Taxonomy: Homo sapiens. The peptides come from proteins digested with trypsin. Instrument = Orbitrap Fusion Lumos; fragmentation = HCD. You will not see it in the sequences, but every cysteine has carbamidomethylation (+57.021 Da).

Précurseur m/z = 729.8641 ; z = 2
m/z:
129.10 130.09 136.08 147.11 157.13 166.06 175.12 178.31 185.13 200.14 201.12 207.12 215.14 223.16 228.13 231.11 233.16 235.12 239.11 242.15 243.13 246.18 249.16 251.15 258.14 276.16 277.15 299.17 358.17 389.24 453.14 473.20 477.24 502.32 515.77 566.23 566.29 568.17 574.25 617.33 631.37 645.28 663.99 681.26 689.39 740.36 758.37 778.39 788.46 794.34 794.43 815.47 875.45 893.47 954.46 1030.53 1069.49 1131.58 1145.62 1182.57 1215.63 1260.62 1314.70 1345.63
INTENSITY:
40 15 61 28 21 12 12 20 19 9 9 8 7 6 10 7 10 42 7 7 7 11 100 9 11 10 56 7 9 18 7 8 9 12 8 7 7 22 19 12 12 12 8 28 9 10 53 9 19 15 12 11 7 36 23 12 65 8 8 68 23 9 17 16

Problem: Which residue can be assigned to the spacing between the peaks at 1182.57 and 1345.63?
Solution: The spacing comes out at 163.06. That corresponds to tyrosine (Y), residue mass 163.06.

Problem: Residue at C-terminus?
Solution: Lysine, written K.

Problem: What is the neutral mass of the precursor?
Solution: Taking the proton mass 1.00728 off the m/z and then multiplying by 2 gives 1457.714 Da.

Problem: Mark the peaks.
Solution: y1-H2O 129.10; y1-NH3 130.09; immonium Y 136.08; y1 147.11; int. EI-CO 215.14; int. EI 243.13; a2 249.16; y2-H2O 258.14; y2 276.16; b2 277.15; y3 389.24; int. CYE 453.14; y4 502.32; int. DCYE 568.17; y5 631.37; y6 794.43; y7 954.46; y8 1069.49; y9 1182.57; y10 1345.63

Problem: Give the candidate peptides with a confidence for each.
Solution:
  IYIDCYEIIEK, 0.99

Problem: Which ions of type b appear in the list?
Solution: b2.

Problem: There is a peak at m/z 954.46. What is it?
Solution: The ion at m/z 954.46 is y7, corresponding to the last 7 residues (CYEIIEK), charge 1+.